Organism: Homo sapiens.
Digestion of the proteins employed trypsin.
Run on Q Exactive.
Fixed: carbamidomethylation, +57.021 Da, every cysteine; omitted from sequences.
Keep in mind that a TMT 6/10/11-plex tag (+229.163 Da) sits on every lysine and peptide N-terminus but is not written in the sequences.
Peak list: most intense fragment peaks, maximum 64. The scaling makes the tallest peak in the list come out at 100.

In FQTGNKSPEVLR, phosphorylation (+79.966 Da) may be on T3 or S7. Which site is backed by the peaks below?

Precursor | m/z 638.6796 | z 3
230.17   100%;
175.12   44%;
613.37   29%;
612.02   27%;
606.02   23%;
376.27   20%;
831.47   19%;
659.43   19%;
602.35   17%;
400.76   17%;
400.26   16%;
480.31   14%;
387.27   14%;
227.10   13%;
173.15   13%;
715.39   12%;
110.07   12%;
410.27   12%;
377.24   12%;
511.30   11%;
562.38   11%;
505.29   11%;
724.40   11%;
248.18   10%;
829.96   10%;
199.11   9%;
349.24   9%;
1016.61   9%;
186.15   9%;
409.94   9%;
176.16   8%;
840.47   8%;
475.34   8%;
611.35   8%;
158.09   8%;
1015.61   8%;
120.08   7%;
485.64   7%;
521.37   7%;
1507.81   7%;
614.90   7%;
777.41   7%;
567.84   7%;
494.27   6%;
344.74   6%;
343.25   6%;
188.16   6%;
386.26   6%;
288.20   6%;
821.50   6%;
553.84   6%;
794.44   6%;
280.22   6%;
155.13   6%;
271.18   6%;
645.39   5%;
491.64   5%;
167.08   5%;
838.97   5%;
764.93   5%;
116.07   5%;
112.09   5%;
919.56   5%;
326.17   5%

b6++ at 567.84 and b5 at 777.41 will fit S7 but will not fit T3. The modified site is S7, giving FQTGNKS(ph)PEVLR.

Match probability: 99%
Fragment ions:
112.09 → Imm-R-NH3
120.08 → Imm-F
158.09 → y1-NH3
175.12 → y1
230.17 → cleaved tag
271.18 → y2-NH3
288.20 → y2
326.17 → PEV internal
349.24 → a1
377.24 → b1
387.27 → y3
505.29 → b2
567.84 → b6++
602.35 → b7-H3PO4++
606.02 → p-H3PO4+++
613.37 → y5
715.39 → b9-H3PO4++
764.93 → b10-H3PO4++
777.41 → b5